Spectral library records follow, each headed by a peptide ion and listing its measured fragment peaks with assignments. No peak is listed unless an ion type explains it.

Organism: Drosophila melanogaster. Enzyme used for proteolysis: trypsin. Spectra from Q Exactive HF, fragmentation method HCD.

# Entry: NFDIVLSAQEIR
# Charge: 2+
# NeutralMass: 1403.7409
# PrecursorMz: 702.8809
m/z;RelativeIntensity;Annotation
101.071;9;imm. Q
120.081;100;imm. F
173.129;7;int(LS-CO)
175.119;20;y1
201.123;11;int(LS)
234.124;40;a2
245.093;16;b2-NH3
262.119;60;b2
288.203;16;y2
359.135;6;b3-H2O
360.119;7;b3-NH3
377.146;48;b3
490.230;9;b4
545.306;6;y4
616.342;11;y5
816.458;54;y7
915.526;55;y8
1028.612;17;y9
1143.637;28;y10
Reliability: near certain

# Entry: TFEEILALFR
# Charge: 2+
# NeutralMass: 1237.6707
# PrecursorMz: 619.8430
m/z;RelativeIntensity;Annotation
120.081;58;imm. F
175.119;23;y1
221.128;100;a2
249.124;27;b2
259.092;6;int(EE)
261.157;5;int(LF)
305.161;4;y2-NH3
322.185;6;y2
378.164;6;b3
435.272;5;y3
506.305;30;y4
732.477;28;y6
861.517;24;y7
990.554;46;y8
Reliability: near certain

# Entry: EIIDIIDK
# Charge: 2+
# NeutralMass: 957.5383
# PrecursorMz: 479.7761
m/z;RelativeIntensity;Annotation
102.055;15;a1
129.102;45;y1-H2O
130.086;29;y1-NH3
147.113;57;y1
201.123;50;int(ID-CO)
215.139;98;a2
225.123;10;b2-H2O
229.118;58;int(ID)
243.133;11;b2
244.129;13;y2-H2O
262.140;100;y2
338.209;7;b3-H2O
342.202;37;int(IID)
375.224;54;y3
453.231;7;b4-H2O
457.230;7;int(DIID)
488.309;31;y4
603.335;69;y5
716.419;36;y6
Reliability: near certain